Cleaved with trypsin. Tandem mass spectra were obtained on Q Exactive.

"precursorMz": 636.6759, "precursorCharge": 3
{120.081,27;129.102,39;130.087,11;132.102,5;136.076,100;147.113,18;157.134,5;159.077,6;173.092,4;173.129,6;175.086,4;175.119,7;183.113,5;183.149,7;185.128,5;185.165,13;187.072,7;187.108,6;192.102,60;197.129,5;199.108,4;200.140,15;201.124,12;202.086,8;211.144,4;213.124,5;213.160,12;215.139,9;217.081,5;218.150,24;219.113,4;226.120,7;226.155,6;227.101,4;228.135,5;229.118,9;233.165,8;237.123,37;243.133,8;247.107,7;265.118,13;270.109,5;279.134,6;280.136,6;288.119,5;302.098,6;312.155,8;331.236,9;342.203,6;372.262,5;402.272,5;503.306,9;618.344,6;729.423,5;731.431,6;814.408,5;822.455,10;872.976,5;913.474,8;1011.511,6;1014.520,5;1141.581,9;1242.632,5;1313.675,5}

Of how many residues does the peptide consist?
The peptide is 18 residues long.

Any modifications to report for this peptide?
No, there is none to report.

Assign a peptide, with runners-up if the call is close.
1) YTGETERLAGVLDTALAK [99%]

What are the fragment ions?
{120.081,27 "none";129.102,39 "y1-H2O";130.087,11 "y1-NH3";132.102,5 "none";136.076,100 "imm Y";147.113,18 "y1";157.134,5 "none";159.077,6 "none";173.092,4 "none";173.129,6 "none";175.086,4 "none";175.119,7 "none";183.113,5 "none";183.149,7 "none";185.128,5 "none";185.165,13 "none";187.072,7 "none";187.108,6 "none";192.102,60 "none";197.129,5 "none";199.108,4 "none";200.140,15 "y2-H2O";201.124,12 "y2-NH3";202.086,8 "none";211.144,4 "none";213.124,5 "none";213.160,12 "none";215.139,9 "none";217.081,5 "none";218.150,24 "y2";219.113,4 "none";226.120,7 "none";226.155,6 "none";227.101,4 "none";228.135,5 "int(AGV)";229.118,9 "none";233.165,8 "none";237.123,37 "a2";243.133,8 "none";247.107,7 "b2-H2O";265.118,13 "b2";270.109,5 "int(TGE-H2O)";279.134,6 "none";280.136,6 "none";288.119,5 "int(TGE)";302.098,6 "none";312.155,8 "none";331.236,9 "y3";342.203,6 "none";372.262,5 "none";402.272,5 "y4";503.306,9 "none";618.344,6 "y6";729.423,5 "y14++";731.431,6 "y7";814.408,5 "none";822.455,10 "y16++";872.976,5 "y17++";913.474,8 "none";1011.511,6 "none";1014.520,5 "none";1141.581,9 "none";1242.632,5 "none";1313.675,5 "none"}

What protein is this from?
Glutathione S-transferase II (AA0117_g5111, A0A177DGZ5, Alternaria alternata), residues 149 to 166.

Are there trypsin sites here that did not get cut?
Yes, 1; the enzyme did not cut after R7.

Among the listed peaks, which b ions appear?
b2.

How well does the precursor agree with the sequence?
The calculated m/z equals 636.6739; accordingly, the error equals +3.1 ppm.